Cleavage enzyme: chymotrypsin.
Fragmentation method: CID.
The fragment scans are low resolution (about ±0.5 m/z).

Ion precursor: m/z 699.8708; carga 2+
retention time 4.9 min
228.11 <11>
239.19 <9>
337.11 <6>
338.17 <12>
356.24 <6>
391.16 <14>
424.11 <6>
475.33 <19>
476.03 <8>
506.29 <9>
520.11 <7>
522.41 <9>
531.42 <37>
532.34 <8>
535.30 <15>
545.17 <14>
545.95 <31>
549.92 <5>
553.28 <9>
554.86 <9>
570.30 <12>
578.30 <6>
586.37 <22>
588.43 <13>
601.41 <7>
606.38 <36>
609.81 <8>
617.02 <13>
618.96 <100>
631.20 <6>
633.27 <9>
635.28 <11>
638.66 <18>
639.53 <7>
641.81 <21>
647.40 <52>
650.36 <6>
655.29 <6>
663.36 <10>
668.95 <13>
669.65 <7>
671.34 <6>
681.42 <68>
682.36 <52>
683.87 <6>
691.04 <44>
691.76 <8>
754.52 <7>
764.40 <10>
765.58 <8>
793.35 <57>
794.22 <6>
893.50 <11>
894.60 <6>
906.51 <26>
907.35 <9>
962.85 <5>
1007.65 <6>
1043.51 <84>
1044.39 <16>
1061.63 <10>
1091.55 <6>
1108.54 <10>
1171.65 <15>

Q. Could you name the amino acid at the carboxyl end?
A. Serine [S].

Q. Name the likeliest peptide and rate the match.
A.
- VQKHISAENTKGS [high, 99%]

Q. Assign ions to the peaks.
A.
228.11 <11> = b2
239.19 <9> = ?
337.11 <6> = ?
338.17 <12> = b3-H2O
356.24 <6> = b3
391.16 <14> = ?
424.11 <6> = ?
475.33 <19> = b4-H2O
476.03 <8> = ?
506.29 <9> = y5
520.11 <7> = ?
522.41 <9> = y10++
531.42 <37> = ?
532.34 <8> = ?
535.30 <15> = ?
545.17 <14> = ?
545.95 <31> = ?
549.92 <5> = ?
553.28 <9> = ?
554.86 <9> = b10++
570.30 <12> = ?
578.30 <6> = a5
586.37 <22> = y11++
588.43 <13> = b5-H2O
601.41 <7> = ?
606.38 <36> = b5
609.81 <8> = ?
617.02 <13> = ?
618.96 <100> = b11++
631.20 <6> = ?
633.27 <9> = ?
635.28 <11> = y6
638.66 <18> = ?
639.53 <7> = ?
641.81 <21> = ?
647.40 <52> = b12++
650.36 <6> = y12++
655.29 <6> = ?
663.36 <10> = ?
668.95 <13> = ?
669.65 <7> = ?
671.34 <6> = ?
681.42 <68> = ?
682.36 <52> = ?
683.87 <6> = ?
691.04 <44> = precursor-H2O++
691.76 <8> = ?
754.52 <7> = ?
764.40 <10> = b7
765.58 <8> = ?
793.35 <57> = y8
794.22 <6> = y8 M+1
893.50 <11> = b8
894.60 <6> = b8 M+1
906.51 <26> = y9
907.35 <9> = y9 M+1
962.85 <5> = ?
1007.65 <6> = b9
1043.51 <84> = y10
1044.39 <16> = y10 M+1
1061.63 <10> = ?
1091.55 <6> = b10-NH3
1108.54 <10> = b10
1171.65 <15> = y11

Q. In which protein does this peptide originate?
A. Endothelial protein C receptor (PROCR, Q9UNN8), residues 190 to 202.